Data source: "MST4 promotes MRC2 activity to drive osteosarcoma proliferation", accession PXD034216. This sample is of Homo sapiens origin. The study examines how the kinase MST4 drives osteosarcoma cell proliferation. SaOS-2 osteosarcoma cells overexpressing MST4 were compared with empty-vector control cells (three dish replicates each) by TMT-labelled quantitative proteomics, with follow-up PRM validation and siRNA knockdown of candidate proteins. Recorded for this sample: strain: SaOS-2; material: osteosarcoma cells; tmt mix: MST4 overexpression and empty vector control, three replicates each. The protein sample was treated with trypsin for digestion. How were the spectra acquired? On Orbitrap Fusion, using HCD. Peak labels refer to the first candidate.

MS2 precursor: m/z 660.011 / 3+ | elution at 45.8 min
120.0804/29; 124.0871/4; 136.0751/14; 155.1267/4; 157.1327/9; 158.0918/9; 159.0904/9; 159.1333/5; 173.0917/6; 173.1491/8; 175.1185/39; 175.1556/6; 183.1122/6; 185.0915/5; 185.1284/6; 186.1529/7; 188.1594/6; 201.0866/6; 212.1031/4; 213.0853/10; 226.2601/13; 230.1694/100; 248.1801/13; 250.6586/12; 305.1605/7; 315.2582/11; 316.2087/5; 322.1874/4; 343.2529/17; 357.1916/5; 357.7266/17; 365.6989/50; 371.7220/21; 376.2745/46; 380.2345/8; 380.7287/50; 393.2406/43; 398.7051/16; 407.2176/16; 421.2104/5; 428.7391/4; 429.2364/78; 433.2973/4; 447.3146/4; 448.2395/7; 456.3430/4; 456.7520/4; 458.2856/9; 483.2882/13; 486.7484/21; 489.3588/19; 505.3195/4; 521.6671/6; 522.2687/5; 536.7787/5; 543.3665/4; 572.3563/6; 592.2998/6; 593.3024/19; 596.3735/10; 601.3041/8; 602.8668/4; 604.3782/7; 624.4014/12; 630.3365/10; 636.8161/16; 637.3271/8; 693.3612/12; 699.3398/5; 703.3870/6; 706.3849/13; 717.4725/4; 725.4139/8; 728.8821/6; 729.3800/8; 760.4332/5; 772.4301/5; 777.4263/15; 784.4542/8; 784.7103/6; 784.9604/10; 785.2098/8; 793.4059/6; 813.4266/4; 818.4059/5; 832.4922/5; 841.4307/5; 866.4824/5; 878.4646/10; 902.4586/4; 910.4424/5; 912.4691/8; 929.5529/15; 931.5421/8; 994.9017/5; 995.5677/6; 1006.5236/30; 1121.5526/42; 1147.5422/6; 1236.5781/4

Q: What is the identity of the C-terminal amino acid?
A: That is arginine (R).

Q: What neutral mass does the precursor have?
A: Taking the proton mass 1.00728 off the m/z and then multiplying by 3 gives 1977.011 Da.

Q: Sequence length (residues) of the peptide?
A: It contains 16 residues.

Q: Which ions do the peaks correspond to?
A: y1 = 175.12; y2 = 322.19; y4 = 522.27; y5 = 593.30; y6 = 706.38; y7 = 777.43; y8 = 878.46; y10 = 1006.52; y11 = 1121.55; y12 = 1236.58; b2²⁺ = 250.66; b4²⁺ = 371.72; b5²⁺ = 429.24; b6²⁺ = 486.75; b9²⁺ = 601.30; b10²⁺ = 636.82; b11²⁺ = 693.36; b12²⁺ = 728.88; b13²⁺ = 793.41; b15²⁺ = 902.46; y1-NH3 = 158.09; y2-NH3 = 305.16; b2-NH3 = 483.29; b3-NH3 = 596.37; b4-NH3 = 725.41; b9-H2O²⁺ = 592.30; immonium F = 120.08; cleaved tag = 230.17; b12²⁺ isotope = 729.38

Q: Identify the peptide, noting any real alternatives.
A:
- [TMT6plex]-NRLEN[Deamidated]DGATALAEAFR: firm

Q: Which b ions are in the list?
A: b2, b4, b5, b6, b9, b10, b11, b12, b13 and b15.

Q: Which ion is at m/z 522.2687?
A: m/z: 522.2687 | Ion: y4 | Description: the last 4 residues (EAFR), charge 1+